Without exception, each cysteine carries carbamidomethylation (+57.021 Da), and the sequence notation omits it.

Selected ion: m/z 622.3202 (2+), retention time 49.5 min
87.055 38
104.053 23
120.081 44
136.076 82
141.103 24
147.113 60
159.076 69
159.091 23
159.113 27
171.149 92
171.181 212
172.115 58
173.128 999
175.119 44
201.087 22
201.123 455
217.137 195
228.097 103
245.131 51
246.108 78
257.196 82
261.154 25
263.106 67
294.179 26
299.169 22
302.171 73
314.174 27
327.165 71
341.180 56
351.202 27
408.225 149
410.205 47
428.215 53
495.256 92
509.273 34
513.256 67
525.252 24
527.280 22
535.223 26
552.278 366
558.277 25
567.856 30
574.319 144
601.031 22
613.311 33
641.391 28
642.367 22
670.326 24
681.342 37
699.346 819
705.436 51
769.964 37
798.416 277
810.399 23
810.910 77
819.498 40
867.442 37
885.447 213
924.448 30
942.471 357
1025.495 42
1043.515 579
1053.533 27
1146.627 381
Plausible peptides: {"SLTGSVFGSGGFK": "firm, 99%"}
PTMs: none
Molecular formula: C56H86N14O18
Monoisotopic mass: 1242.6245 Da
Mass error: +1.1 ppm
Share of listed intensity explained: 69%
Protein's organism: Sordaria macrospora
Observed mass: 1242.626 Da
Fragment annotation: imm. F 120.081 | y1 147.113 | int(TG) 159.076 | a2 173.128 | b2 201.123 | int(TGS-H2O) 228.097 | int(TGS) 246.108 | y2 294.179 | b3 302.171 | b4-H2O 341.180 | y3 351.202 | y4 408.225 | b5-H2O 428.215 | y5 495.256 | y11-H2O²⁺ 513.256 | b6-H2O 527.280 | y6 552.278 | p-H2O²⁺ 613.311 | y7-H2O 681.342 | y7 699.346 | y8 798.416 | y9-H2O 867.442 | y9 885.447 | y10 942.471 | y11 1043.515

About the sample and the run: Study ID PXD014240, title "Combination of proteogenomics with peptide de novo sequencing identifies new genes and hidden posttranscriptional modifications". The sample is from Sordaria macrospora. Proteolysis: trypsin.